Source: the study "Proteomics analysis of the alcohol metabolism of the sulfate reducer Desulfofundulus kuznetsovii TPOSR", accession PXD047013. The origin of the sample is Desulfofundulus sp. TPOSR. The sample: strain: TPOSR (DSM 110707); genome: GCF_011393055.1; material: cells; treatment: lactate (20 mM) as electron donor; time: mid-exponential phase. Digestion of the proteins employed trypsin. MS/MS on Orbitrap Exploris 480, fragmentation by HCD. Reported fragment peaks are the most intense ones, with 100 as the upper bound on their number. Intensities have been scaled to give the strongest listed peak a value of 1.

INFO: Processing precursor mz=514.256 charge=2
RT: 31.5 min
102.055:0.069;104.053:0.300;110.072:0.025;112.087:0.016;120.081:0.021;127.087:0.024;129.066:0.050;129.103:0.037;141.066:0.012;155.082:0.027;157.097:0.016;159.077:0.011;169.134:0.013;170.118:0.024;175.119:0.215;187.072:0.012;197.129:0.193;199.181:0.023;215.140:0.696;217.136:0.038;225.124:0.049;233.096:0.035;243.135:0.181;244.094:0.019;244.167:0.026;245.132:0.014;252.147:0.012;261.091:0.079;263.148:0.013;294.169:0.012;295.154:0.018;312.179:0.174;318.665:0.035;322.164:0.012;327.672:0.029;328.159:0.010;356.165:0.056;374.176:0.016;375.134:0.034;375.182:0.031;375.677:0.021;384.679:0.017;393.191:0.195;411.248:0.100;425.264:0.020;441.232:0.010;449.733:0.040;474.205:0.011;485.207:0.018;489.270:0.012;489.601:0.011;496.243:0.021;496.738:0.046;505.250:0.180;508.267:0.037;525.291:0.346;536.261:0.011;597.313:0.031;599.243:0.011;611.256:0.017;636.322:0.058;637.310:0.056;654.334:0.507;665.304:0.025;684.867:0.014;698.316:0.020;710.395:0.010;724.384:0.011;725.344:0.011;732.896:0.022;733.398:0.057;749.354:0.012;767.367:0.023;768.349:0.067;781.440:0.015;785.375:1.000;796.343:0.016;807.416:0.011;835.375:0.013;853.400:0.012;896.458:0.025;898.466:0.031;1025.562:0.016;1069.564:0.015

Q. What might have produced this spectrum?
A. EIMENVHR (confident, 99%)

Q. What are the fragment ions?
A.
y1: 175.119
y2: 312.179
y3: 411.248
y4: 525.291
y4 2+: 263.148
y5: 654.334
y5 2+: 327.672
y6: 785.375
y6 2+: 393.191
y7: 898.466
y7 2+: 449.733
b2: 243.135
b3: 374.176
y2-H2O: 294.169
y2-NH3: 295.154
y4-NH3: 508.267
y5-H2O: 636.322
y5-NH3: 637.310
y5-H2O 2+: 318.665
y6-H2O: 767.367
y6-NH3: 768.349
y6-NH3 2+: 384.679
b2-H2O: 225.124
b3-H2O: 356.165
b4-H2O: 485.207
b6-H2O: 698.316
b7-H2O: 835.375
a1: 102.055
a2: 215.140
precursor-H2O 2+: 505.250
IM-CO internal: 217.136
ME-CO internal: 233.096
EN internal: 244.094
IM internal: 245.132
ME internal: 261.091
MEN internal: 375.134
MENV internal: 474.205
immonium M: 104.053
immonium H: 110.072
immonium R-NH3: 112.087

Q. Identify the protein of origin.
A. Acetyltransferase (SAMN02745219_01243, A0A1M6ELP2, Desulfofundulus thermosubterraneus), residues 531 to 538.

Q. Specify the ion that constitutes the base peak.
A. At m/z 785.375: y6, corresponding to the last 6 residues (MENVHR), charge 1+.

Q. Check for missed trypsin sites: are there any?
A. No.

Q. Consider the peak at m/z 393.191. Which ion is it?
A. The peak at m/z 393.191 is assigned to y6 2+, which represents the last 6 residues (MENVHR), charge 2+.